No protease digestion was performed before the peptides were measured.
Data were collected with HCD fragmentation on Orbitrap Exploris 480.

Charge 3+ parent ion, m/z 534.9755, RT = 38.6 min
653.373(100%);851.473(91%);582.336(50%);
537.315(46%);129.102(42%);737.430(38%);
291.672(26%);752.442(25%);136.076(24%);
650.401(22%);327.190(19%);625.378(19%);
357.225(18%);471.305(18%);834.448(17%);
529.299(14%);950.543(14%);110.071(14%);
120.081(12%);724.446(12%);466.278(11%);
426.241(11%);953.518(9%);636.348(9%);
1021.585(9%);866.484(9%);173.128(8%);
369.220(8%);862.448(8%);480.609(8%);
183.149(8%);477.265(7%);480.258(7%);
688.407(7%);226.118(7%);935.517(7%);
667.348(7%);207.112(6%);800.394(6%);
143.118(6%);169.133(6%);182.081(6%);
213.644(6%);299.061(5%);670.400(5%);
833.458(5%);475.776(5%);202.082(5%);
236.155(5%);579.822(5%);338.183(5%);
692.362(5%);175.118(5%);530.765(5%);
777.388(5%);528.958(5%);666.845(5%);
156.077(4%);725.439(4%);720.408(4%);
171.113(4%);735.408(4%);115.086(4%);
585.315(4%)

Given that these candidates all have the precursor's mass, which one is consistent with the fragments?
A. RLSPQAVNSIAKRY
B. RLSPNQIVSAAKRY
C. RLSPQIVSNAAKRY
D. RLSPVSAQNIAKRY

A
The number of matched b and y ions is 21 for A, 5 for B, 8 for C and 8 for D.

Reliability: very strong
Fragment matches: 136.076: Imm-Y, 143.118: internal-AV-CO, 171.113: internal-AV, 182.081: y1, 202.082: internal-NS, 226.118: internal-PQ, 291.672: b5 2+, 327.190: b6 2+, 338.183: y2, 357.225: b3, 369.220: y6 2+, 426.241: y7 2+, 466.278: y3, 475.776: y8 2+, 477.265: b9 2+, 529.299: precursor-NH3 3+, 537.315: y4, 582.336: b5, 625.378: a6, 636.348: b6-NH3, 650.401: y5, 653.373: b6, 720.408: y6-NH3, 724.446: a7, 737.430: y6, 752.442: b7, 833.458: y7-H2O, 834.448: y7-NH3, 851.473: y7, 866.484: b8, 950.543: y8, 953.518: b9, 1021.585: y9